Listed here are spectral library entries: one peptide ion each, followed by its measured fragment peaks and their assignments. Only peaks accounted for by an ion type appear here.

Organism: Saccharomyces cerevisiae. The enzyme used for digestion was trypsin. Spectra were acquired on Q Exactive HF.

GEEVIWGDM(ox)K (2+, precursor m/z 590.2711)
<peaks>
(84.04;0.14) immonium E-H2O
(84.08;0.16) immonium K-NH3
(86.10;0.71) immonium L/I
(88.04;0.04) immonium D
(102.06;0.23) immonium E
(129.10;0.25) y1-H2O
(130.09;0.08) y1-NH3
(147.11;0.12) y1
(159.08;0.54) a2
(159.09;0.11) immonium W
(187.07;1.00) b2
(201.12;0.22) EV-CO internal
(211.11;0.06) EV-H2O internal
(229.12;0.13) EV internal
(230.15;0.18) y2-CH4SO
(259.09;0.04) EE internal
(294.15;0.29) y2
(298.10;0.04) b3-H2O
(300.17;0.05) IW internal
(316.11;0.54) b3
(320.09;0.04) GDM(ox) internal
(345.18;0.05) y3-CH4SO
(359.13;0.05) WGD internal
(387.19;0.08) a4
(402.20;0.20) y4-CH4SO
(409.17;0.05) y3
(415.18;0.12) b4
(466.20;0.25) y4
(506.17;0.03) WGDM(ox) internal
(588.28;0.35) y5-CH4SO
(652.27;0.30) y5
(701.36;0.21) y6-CH4SO
(765.36;0.16) y6
(800.43;0.08) y7-CH4SO
(864.43;0.03) y7
(929.47;0.04) y8-CH4SO
</peaks>
Confidence: very high, 99%

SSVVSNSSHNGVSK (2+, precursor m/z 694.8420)
<peaks>
(110.07;0.21) immonium H
(129.10;0.25) y1-H2O
(130.09;0.08) y1-NH3
(147.08;0.08) a2
(147.11;0.20) y1
(157.06;0.05) b2-H2O
(159.11;0.06) SV-CO internal
(169.10;0.06) SV-H2O internal
(171.15;0.14) VV-CO internal
(175.07;0.23) b2
(187.11;0.12) SV internal
(199.14;0.05) VV internal
(216.13;0.05) y2-H2O
(234.14;0.28) y2
(246.14;0.03) a3
(256.13;1.00) b3-H2O
(274.14;0.56) b3
(345.21;0.07) a4
(373.21;0.08) b4
(390.24;0.06) y4
(465.23;0.03) y9²⁺
(504.28;0.16) y5
(508.74;0.16) y10²⁺
(549.77;0.06) y11-NH3²⁺
(558.27;0.13) y11²⁺
(641.33;0.13) y6
(686.33;0.07) p-NH3²⁺
(728.36;0.13) y7
(815.41;0.18) y8
(929.44;0.19) y9
(981.44;0.05) b10-H2O
(998.46;0.09) y10-H2O
(999.45;0.19) b10
(1016.47;0.67) y10
(1098.50;0.07) y11-NH3
(1115.54;0.30) y11
</peaks>
Confidence: very high, 99%

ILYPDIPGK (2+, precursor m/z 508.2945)
<peaks>
(84.08;0.09) immonium K-NH3
(86.10;1.00) immonium L/I
(88.04;0.01) immonium D
(129.10;0.09) y1-H2O
(130.09;0.03) y1-NH3
(136.08;0.17) immonium Y
(147.11;0.06) y1
(183.15;0.02) IP-CO internal
(199.18;0.26) a2
(204.13;0.03) y2
(211.14;0.02) IP internal
(213.09;0.05) PD internal
(227.17;0.11) b2
(283.18;0.02) y3-H2O
(301.19;0.25) y3
(313.68;0.04) y6²⁺
(326.17;0.03) PDI internal
(376.15;0.03) YPD internal
(414.27;0.03) y4
(489.23;0.02) LYPD internal
(626.35;0.06) y6
(789.41;0.02) y7
</peaks>
Confidence: very high, 99%